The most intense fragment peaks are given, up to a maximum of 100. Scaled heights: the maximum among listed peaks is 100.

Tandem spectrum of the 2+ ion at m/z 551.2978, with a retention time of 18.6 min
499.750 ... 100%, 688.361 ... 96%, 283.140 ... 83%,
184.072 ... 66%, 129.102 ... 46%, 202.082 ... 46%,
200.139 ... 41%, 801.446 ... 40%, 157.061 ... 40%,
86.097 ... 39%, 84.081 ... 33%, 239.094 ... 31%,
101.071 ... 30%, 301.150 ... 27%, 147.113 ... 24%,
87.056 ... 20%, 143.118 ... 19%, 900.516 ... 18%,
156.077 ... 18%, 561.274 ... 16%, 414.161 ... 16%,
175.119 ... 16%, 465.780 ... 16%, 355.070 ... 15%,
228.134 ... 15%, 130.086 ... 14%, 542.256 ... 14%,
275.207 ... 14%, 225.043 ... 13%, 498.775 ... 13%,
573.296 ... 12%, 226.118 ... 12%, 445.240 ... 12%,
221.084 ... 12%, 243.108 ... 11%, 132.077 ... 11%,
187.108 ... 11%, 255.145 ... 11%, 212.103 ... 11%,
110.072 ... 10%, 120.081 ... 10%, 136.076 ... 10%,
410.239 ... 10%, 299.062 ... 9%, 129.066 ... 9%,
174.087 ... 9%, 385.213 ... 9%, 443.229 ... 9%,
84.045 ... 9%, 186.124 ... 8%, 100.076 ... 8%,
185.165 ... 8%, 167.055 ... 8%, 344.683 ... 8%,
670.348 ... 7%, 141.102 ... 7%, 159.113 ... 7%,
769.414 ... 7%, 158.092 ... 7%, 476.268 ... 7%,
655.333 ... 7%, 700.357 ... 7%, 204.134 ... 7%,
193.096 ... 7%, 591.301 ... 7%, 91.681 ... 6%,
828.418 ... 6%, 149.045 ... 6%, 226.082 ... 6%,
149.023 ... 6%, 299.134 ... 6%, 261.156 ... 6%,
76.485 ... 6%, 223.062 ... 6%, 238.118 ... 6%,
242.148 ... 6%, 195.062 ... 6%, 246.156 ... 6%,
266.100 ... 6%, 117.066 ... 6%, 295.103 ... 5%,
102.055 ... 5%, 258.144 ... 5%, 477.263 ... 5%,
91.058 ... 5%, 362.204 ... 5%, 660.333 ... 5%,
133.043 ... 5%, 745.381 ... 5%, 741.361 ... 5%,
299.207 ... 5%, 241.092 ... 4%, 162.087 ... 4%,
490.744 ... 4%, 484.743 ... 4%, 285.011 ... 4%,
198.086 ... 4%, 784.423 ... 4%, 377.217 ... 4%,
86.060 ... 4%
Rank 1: (+57.02)-GSVLPNSDKK
Match probability: 70%
Not ruled out: something else (confidence 30%)
Peak annotations: y(1) 147.113 | y(2) 275.207 | y(4) 477.263 | y(5) 591.301 | y(6) 688.361 | y(6)++ 344.683 | y(7) 801.446 | y(8) 900.516 | b(2) 202.082 | b(3) 301.150 | y(1)-H2O 129.102 | y(1)-NH3 130.086 | y(5)-H2O 573.296 | y(6)-H2O 670.348 | y(7)-NH3 784.423 | b(2)-H2O 184.072 | b(3)-H2O 283.140 | a(1) 87.056 | a(2) 174.087 | internal PNS 299.134 | internal PNSD 414.161 | internal PNSDK 542.256 | immonium K-NH3 84.081 | immonium L/I 86.097

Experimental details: Sample conditions: material: liver. Protease for the digest: trypsin. Fragmentation technique: HCD.